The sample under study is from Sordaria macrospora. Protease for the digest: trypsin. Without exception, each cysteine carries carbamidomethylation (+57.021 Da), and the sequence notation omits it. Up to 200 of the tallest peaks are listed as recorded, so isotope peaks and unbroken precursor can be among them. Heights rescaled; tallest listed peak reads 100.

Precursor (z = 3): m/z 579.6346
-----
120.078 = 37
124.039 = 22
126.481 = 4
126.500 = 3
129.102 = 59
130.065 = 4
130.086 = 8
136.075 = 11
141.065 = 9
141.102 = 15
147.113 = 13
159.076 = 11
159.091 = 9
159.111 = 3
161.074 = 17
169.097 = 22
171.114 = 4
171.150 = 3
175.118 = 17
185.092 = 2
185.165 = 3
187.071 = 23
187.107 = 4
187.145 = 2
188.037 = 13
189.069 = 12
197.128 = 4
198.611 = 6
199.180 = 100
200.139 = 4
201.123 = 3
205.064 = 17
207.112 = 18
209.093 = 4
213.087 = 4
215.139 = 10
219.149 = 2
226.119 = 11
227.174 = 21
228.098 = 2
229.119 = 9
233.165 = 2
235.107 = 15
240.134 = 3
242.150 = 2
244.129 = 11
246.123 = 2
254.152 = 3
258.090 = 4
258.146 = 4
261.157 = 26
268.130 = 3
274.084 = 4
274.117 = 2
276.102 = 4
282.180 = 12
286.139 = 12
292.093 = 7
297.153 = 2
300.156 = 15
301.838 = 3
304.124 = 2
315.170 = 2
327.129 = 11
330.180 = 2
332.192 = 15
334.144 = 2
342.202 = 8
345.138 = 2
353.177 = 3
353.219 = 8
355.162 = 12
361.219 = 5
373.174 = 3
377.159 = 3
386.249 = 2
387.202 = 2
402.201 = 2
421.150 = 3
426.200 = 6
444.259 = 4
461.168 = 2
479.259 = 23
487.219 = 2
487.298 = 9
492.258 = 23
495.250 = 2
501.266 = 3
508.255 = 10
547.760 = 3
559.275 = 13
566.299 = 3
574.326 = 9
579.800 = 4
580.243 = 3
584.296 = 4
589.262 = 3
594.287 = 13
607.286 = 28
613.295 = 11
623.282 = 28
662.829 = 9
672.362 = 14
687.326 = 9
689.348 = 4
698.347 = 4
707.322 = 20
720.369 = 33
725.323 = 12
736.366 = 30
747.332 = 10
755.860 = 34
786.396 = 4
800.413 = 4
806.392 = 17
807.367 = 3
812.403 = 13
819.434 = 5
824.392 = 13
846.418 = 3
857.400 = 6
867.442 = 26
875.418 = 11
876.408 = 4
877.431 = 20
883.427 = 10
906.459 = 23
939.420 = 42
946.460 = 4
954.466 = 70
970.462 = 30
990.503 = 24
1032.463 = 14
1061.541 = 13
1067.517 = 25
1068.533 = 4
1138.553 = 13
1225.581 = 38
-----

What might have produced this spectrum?
IIDAVSAKDVMDFANK [secure, 99%]

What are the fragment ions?
120.078 is F immonium | 129.102 is y1-H2O | 130.086 is y1-NH3 | 147.113 is y1 | 199.180 is a2 | 227.174 is b2 | 240.134 is y4²⁺ | 244.129 is y2-NH3 | 258.146 is int AVS | 261.157 is y2 | 286.139 is int DAV | 300.156 is int IDA | 332.192 is y3 | 342.202 is b3 | 461.168 is int DVMD | 479.259 is y4 | 594.287 is y5 | 613.295 is y11²⁺ | 662.829 is y12²⁺ | 689.348 is y13-H2O²⁺ | 698.347 is y13²⁺ | 707.322 is y6-H2O | 725.323 is y6 | 755.860 is y14²⁺ | 807.367 is y7-NH3 | 812.403 is y15²⁺ | 824.392 is y7 | 939.420 is y8 | 1067.517 is y9 | 1138.553 is y10 | 1225.581 is y11

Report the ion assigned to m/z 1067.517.
The ion observed at m/z 1067.517 is y9. It represents the last 9 residues (KDVMDFANK), charge 1+.

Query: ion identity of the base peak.
m/z 199.180 corresponds to a2, i.e. the first 2 residues (II), charge 1+, minus CO.

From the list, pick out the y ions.
y1, y2, y3, y4, y5, y6, y7, y8, y9, y10, y11, y12, y13, y14 and y15.

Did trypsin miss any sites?
Total missed: 1 (after K8).